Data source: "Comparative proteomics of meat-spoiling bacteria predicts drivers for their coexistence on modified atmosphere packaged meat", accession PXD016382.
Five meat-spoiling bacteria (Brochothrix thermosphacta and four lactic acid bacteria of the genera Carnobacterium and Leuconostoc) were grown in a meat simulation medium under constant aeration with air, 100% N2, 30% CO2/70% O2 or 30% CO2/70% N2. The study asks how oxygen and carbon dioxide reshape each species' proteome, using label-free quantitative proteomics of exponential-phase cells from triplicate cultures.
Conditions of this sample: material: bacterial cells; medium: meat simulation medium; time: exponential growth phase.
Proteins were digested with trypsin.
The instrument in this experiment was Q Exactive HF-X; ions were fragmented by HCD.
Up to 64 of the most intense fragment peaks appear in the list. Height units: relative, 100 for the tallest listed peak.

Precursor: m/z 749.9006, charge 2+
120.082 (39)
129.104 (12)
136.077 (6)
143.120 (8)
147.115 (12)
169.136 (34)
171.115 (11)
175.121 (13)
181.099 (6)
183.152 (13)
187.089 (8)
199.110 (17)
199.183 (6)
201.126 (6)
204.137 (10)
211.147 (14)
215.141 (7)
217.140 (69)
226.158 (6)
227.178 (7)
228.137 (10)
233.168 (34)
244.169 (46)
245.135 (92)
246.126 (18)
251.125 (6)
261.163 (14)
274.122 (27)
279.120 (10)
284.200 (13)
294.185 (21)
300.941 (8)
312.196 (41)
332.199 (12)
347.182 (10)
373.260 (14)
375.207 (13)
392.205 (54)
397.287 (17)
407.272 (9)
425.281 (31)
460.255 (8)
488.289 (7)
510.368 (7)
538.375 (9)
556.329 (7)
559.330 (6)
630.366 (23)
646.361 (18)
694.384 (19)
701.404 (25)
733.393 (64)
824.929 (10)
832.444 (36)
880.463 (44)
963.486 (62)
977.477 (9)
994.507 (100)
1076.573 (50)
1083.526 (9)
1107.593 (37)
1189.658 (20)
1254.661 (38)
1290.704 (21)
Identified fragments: 175.121 (y1) | 373.260 (y3) | 488.289 (y4) | 559.330 (y5) | 646.361 (y6) | 733.393 (y7) | 880.463 (y8) | 994.507 (y9) | 1107.593 (y10) | 1254.661 (y11) | 245.135 (b2) | 392.205 (b3) | 977.477 (y9-NH3) | 217.140 (a2) | 228.137 (int IN) | 233.168 (int FI-CO) | 251.125 (int MF-CO) | 261.163 (int FI) | 279.120 (int MF) | 375.207 (int FIN) | 120.082 (Imm-F)
Putative peptide: IMFINFSSADVVR
Confidence in the match: 99%
Runners-up: none in contention
Elemental formula: C68H107N17O19S
Mass error: +14.4 ppm
Matched intensity: 48%
Cleavages seen: 10 of 12
Measured neutral mass: 1497.787 Da
Residues whose order the peaks leave open: I1-M2